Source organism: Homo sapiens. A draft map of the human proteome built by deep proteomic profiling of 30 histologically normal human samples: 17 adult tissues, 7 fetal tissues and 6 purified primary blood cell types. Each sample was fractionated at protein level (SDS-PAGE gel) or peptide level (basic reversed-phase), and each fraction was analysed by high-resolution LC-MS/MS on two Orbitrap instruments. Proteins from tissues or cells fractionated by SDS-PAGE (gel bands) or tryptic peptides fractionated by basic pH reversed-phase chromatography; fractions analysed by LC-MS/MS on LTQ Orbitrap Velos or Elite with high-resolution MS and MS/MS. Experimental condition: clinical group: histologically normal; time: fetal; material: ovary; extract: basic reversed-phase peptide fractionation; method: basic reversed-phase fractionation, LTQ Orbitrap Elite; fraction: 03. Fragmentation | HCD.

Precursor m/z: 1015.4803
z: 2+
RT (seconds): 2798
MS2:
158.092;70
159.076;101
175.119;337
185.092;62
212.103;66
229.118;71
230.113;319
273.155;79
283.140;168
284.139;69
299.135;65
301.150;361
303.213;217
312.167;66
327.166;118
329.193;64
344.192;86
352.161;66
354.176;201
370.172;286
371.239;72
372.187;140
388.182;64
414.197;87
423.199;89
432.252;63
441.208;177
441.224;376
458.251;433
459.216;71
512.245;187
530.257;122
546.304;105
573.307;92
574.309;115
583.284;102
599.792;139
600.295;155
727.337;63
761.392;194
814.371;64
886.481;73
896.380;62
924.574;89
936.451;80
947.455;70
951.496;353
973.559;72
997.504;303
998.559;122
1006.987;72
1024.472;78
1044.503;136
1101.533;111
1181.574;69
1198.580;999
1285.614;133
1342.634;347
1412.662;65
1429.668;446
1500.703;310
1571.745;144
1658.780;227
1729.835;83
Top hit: SAAAASAASGSPGPGEGSAGGEKR
Certainty: 99%
Next best: none
Mods: none
Mass error: -0.0 ppm
Backbone bonds with an ion: 18 of 23
Protein match: Transcription intermediary factor 1-beta (TRIM28, Q13263)
Location: 9-32
Organism: Homo sapiens
Observed mass: 2028.946 Da
Residues whose order the peaks leave open: S1-A2, G15-E16, G17-A19
Annotation: {"y1": 175.119, "y2": 303.213, "y3": 432.252, "y5": 546.304, "y8": 761.392, "y10": 947.455, "y11": 1044.503, "y12": 1101.533, "y13": 1198.580, "y13++": 599.792, "y14": 1285.614, "y15": 1342.634, "y16": 1429.668, "y17": 1500.703, "y18": 1571.745, "y19": 1658.780, "y22++": 936.451, "b2": 159.076, "b3": 230.113, "b4": 301.150, "b5": 372.187, "b6": 459.216, "b7": 530.257, "y1-NH3": 158.092, "b3-H2O": 212.103, "b4-H2O": 283.140, "b5-H2O": 354.176, "b6-H2O": 441.208, "b7-H2O": 512.245, "b8-H2O": 583.284, "b10-H2O": 727.337, "b11-H2O": 814.371, "a4": 273.155, "a5": 344.192, "internal-SP": 185.092, "internal-GSPG": 299.135, "y13++ iso1": 600.295}